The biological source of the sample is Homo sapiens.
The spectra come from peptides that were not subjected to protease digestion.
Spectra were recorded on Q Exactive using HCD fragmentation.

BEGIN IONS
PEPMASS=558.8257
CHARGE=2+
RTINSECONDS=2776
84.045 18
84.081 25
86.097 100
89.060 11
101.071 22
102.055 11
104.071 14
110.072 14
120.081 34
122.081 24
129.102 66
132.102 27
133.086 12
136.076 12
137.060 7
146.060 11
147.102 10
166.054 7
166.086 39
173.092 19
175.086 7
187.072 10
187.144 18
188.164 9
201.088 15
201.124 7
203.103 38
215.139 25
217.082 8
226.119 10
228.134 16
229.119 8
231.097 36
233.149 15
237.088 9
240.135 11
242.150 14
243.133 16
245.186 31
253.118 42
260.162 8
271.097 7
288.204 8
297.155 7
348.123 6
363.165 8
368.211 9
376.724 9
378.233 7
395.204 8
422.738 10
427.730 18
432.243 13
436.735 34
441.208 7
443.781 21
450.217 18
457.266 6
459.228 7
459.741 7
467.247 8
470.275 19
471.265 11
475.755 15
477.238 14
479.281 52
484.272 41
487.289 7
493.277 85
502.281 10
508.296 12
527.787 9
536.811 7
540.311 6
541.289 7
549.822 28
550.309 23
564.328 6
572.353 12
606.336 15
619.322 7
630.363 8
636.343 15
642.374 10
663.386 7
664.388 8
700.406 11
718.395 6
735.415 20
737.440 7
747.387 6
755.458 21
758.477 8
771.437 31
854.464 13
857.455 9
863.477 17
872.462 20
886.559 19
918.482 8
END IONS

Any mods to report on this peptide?
The answer is no.

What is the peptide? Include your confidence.
TEKKHFTIL
Confidence in the match: probable

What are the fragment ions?
imm. E-H2O = 84.045; imm. K-NH3 = 84.081; imm. L/I = 86.097; imm. E = 102.055; imm. H = 110.072; imm. F = 120.081; y1 = 132.102; a2 = 203.103; b2 = 231.097; y2 = 245.186; b7-H2O²⁺ = 427.730; b7²⁺ = 436.735; y7²⁺ = 443.781; b8-H2O²⁺ = 484.272; b4 = 487.289; b8²⁺ = 493.277; y8²⁺ = 508.296; p-H2O²⁺ = 549.822; p-NH3²⁺ = 550.309; b5-H2O = 606.336; y5 = 630.363; b7-H2O = 854.464; b7 = 872.462; y7 = 886.559
Likely also present: AEM[Oxidation]AQNAVRL/2 at m/z 559.78, with b2 = 201.088; y2 = 288.204; b3 = 348.123; y5 = 572.353; y6 = 700.406; y8 = 918.482